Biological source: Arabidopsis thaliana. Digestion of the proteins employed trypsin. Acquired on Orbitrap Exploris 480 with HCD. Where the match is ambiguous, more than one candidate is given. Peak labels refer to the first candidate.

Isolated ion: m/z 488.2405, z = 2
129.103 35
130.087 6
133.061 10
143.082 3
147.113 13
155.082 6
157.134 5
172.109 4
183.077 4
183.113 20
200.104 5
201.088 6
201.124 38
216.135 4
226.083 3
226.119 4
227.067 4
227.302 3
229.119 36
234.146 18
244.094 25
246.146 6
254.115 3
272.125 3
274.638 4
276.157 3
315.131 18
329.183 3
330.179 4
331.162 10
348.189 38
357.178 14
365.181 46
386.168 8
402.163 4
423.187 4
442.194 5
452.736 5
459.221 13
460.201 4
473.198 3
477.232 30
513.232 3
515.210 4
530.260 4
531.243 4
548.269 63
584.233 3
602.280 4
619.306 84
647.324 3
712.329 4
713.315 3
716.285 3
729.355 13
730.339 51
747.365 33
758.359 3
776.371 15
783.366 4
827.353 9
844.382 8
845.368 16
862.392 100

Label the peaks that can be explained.
- 147.113: y1
- 234.146: y2
- 348.189: y3
- 477.232: y4
- 548.269: y5
- 274.638: y5^2
- 619.306: y6
- 747.365: y7
- 862.392: y8
- 229.119: b2
- 357.178: b3
- 129.103: y1-H2O
- 130.087: y1-NH3
- 216.135: y2-H2O
- 330.179: y3-H2O
- 331.162: y3-NH3
- 459.221: y4-H2O
- 460.201: y4-NH3
- 530.260: y5-H2O
- 531.243: y5-NH3
- 602.280: y6-NH3
- 729.355: y7-H2O
- 730.339: y7-NH3
- 365.181: y7-H2O^2
- 844.382: y8-H2O
- 845.368: y8-NH3
- 423.187: y8-NH3^2
- 201.124: a2
- 329.183: a3
- 143.082: internal AA
- 172.109: internal QA-CO
- 183.077: internal AE-H2O
- 200.104: internal QA
- 201.088: internal AE
- 244.094: internal DQ
- 254.115: internal AAE-H2O
- 272.125: internal AAE
- 315.131: internal DQA
- 386.168: internal DQAA
- 402.163: internal AENS

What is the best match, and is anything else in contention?
* IDQAAENSK, probability 99%

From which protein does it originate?
Dynamin-2A (DRP2A, Q9SE83), residues 206 to 214 (other genes whose proteins hold it: 3).

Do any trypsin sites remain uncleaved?
No.

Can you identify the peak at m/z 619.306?
mz=619.306; ion=y6; description=the last 6 residues (AAENSK), charge 1+

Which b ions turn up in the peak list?
b2 and b3.